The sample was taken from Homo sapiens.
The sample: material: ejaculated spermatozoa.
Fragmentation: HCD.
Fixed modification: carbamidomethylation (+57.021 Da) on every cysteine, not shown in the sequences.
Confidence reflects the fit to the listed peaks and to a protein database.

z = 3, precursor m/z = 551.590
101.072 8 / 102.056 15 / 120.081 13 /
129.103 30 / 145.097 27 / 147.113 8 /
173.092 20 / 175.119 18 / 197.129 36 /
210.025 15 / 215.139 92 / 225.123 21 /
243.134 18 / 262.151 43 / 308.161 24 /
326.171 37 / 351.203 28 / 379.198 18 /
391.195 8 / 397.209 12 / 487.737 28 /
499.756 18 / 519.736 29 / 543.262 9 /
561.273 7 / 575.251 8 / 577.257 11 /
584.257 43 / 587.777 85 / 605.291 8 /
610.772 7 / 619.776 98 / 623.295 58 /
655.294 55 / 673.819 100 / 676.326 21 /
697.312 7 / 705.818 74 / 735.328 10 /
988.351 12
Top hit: ELTAAEM(ox)RGTGEESR - near certain
PTMs: oxidation on M7
Chemical formula: C64H109N21O28S
Bond coverage: 10 of 14
Protein's organism: Homo sapiens
Neutral mass: 1651.748 Da
Peak assignments: 102.06 a1, 145.10 TA-CO internal, 173.09 TA internal, 175.12 y1, 215.14 a2, 225.12 b2-H2O, 243.13 b2, 262.15 y2, 326.17 b3-H2O, 391.20 y3, 397.21 b4-H2O, 487.74 y9-CH4SO++, 519.74 y9++, 575.25 y10-H2O++, 577.26 y5, 584.26 y10++, 587.78 y11-CH4SO++, 610.77 y11-H2O++, 619.78 y11++, 623.30 y12-CH4SO++, 655.29 y12++, 673.82 y13-CH4SO++, 705.82 y13++, 735.33 y7